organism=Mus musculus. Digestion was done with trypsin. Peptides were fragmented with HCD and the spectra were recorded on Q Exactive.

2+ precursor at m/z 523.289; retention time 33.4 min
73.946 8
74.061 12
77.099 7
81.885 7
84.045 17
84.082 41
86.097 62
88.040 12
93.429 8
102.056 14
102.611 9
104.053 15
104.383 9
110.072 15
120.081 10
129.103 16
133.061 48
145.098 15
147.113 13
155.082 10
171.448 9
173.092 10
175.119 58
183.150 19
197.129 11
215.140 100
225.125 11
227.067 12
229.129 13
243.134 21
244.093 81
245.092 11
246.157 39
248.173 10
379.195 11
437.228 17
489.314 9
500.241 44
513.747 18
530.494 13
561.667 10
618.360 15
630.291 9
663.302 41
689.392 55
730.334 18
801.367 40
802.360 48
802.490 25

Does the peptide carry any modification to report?
None to report.

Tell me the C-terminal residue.
Lysine [K].

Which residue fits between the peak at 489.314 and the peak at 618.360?
The step is 129.046; glutamate (E) has residue mass 129.043 and matches it.

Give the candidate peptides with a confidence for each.
* DQLAEVSRK [firm, 99%]

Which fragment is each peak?
244.093 b2; 86.097 imm. L/I; 689.392 y6; 84.082 imm. K-NH3; 84.045 imm. E-H2O; 129.103 y1-H2O; 618.360 y5; 102.056 imm. E; 147.113 y1; 88.040 a1; 227.067 b2-NH3; 489.314 y4